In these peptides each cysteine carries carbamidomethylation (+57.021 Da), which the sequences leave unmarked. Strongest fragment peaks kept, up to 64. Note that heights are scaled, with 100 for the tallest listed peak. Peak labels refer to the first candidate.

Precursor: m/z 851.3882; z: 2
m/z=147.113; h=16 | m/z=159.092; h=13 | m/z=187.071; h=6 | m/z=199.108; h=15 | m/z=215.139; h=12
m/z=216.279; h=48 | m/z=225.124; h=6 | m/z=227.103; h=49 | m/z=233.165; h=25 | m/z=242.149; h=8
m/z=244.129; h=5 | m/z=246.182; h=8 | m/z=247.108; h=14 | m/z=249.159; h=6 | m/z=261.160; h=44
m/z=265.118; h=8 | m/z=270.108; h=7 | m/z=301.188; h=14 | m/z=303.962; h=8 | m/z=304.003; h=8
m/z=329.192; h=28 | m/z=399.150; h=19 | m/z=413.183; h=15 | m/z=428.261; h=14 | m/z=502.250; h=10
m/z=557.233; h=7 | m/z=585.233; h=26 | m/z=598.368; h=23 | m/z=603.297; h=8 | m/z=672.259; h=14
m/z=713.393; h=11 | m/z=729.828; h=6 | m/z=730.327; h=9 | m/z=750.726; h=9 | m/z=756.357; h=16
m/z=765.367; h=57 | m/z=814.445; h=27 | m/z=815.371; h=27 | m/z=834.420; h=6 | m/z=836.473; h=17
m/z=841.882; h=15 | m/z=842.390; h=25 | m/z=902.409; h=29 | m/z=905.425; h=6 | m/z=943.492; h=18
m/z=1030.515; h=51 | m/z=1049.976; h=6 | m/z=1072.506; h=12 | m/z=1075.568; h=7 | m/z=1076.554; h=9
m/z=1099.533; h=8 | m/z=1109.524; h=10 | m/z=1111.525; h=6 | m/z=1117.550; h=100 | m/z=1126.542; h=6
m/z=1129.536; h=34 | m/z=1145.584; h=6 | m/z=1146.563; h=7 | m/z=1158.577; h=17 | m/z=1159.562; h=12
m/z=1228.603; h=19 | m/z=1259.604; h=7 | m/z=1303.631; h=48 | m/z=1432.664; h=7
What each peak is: 159.092 imm. W, 199.108 PE-CO internal, 227.103 PE internal, 270.108 b(3), 329.192 y(3), 399.150 b(4), 413.183 PEW internal, 428.261 y(4), 557.233 a(5), 585.233 b(5), 598.368 y(6), 672.259 b(6), 713.393 y(7), 756.357 y(14)-H2O^2, 765.367 y(14)^2, 814.445 y(8), 842.390 prec-H2O^2, 943.492 y(9), 1030.515 y(10), 1099.533 y(11)-H2O, 1117.550 y(11), 1303.631 y(12), 1432.664 y(13)
Shortlist:
1) GDPEWSSETDGLVGPR (prob. 99%)
Molecular formula: C72H108N20O28
Calculated mass: 1700.7642 Da
Mass error: -1.4 ppm
Organism: Bos taurus
Precursor neutral mass: 1700.762 Da
Order not shown by the fragments: G1-D2, G11-L12, G14-R16

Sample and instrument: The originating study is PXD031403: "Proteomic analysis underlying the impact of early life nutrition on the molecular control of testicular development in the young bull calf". Sample source (organism): Bos taurus. Holstein bull calves were fed a high or moderate plane of nutrition for the first 12 weeks of life. Testes parenchyma proteomes were compared to see how early life nutrition affects testicular development. The sample: material: testes parenchyma. Proteolysis: trypsin. The instrument in this experiment was Q Exactive; ions were fragmented by HCD.